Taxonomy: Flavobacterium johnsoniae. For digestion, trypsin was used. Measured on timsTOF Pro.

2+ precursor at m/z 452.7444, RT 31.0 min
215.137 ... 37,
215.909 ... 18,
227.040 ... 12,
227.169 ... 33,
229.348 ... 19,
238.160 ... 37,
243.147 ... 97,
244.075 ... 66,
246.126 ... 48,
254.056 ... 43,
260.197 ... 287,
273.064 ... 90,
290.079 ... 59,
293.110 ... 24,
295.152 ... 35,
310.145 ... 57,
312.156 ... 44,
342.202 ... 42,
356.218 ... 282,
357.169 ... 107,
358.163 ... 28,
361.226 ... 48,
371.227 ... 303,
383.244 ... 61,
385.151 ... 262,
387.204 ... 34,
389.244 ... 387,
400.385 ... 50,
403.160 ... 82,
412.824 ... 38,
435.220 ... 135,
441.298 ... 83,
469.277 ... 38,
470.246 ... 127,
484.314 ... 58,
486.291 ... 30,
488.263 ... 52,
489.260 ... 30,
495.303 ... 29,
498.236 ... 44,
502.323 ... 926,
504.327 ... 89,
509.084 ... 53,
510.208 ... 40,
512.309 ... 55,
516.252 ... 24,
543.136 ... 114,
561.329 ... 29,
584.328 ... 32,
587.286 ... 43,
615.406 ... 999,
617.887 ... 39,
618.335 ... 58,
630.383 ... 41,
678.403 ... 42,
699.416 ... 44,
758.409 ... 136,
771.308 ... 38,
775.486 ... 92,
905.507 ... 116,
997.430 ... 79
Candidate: EC[Carbamidomethyl]LIEIK (confidence 98%)
Chemical formula: C39H69N9O13S; Theoretical neutral mass: 903.4736 Da; Precursor error: +0.8 ppm; Bonds covered: 4 of 6; Observed mass: 903.474 Da; Order taken from the database: E1-C2, I6-K7
Assignments:
260.197 y2+
290.079 b2+
356.218 int(LIE)
371.227 y3-H2O+
385.151 b3-H2O+
387.204 int(C[Carbamidomethyl]LI)
389.244 y3+
403.160 b3+
484.314 y4-H2O+
498.236 b4-H2O+
502.323 y4+
516.252 b4+
615.406 y5+
758.409 y6-NH3+